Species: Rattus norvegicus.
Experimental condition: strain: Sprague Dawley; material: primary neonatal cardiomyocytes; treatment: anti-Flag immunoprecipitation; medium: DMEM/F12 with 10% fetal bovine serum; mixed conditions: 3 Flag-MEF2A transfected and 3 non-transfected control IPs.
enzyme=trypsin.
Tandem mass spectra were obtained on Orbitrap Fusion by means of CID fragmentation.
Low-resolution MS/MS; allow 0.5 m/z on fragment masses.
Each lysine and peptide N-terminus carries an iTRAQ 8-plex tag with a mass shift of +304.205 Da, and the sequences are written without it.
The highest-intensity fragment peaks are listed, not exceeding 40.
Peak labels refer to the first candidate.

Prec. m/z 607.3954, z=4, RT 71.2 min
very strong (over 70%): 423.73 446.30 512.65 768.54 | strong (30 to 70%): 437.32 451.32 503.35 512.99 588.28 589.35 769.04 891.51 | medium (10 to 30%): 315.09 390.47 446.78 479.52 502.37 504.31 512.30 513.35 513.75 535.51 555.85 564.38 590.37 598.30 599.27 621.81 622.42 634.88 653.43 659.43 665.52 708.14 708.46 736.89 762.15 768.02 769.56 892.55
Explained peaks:
  446.30 y5²⁺
  451.32 y1
  512.99 b6³⁺
  564.38 y2
  588.28 b8³⁺
  634.88 b3²⁺
  665.52 y3
  768.54 b6²⁺
  891.51 y5
  892.55 y5 isotope
Call: KKVPAVPETLK
How sure: 0.98
Modified residues: only the fixed ones | Theoretical neutral mass: 2425.5707 Da | Matched intensity: 35% | Cleavages seen: 5 of 10 | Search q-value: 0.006 | Observed mass: 2425.552 Da